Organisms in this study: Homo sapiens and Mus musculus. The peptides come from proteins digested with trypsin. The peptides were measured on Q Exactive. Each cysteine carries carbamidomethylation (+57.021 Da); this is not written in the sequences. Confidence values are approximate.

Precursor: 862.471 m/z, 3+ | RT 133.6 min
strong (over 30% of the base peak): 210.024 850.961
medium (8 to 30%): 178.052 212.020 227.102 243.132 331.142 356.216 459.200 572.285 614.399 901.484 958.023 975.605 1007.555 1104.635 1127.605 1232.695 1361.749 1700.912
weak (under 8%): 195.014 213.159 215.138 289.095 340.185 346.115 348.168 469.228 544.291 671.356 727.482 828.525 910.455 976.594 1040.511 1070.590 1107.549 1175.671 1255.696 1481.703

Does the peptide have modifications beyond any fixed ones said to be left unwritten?
No, none.

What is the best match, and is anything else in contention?
LGCQIVLTPELEGAEFTLPKITR
P(correct): 99%

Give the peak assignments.
ion	m/z
y5	614.40
y6	727.48
y7	828.53
y8	975.61
y9	1104.64
y10	1175.67
y11	1232.70
y12	1361.75
y15	1700.91
y15^2	850.96
y16^2	901.48
y17^2	958.02
y18^2	1007.56
b3	331.14
b4	459.20
b5	572.29
b6	671.36
a5	544.29
internal IV	213.16
internal LT	215.14
internal PE	227.10
internal EL	243.13
internal CQ	289.10
internal PEL	340.19
internal GCQ	346.12
internal PELE	469.23

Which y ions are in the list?
y5, y6, y7, y8, y9, y10, y11, y12, y15, y16, y17 and y18.

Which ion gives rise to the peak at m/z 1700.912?
The annotation at m/z 1700.912 is y15, which stands for the last 15 residues (PELEGAEFTLPKITR), charge 1+.

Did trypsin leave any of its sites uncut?
The chain stayed uncut after K20, which makes 1.

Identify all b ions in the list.
b3, b4, b5 and b6.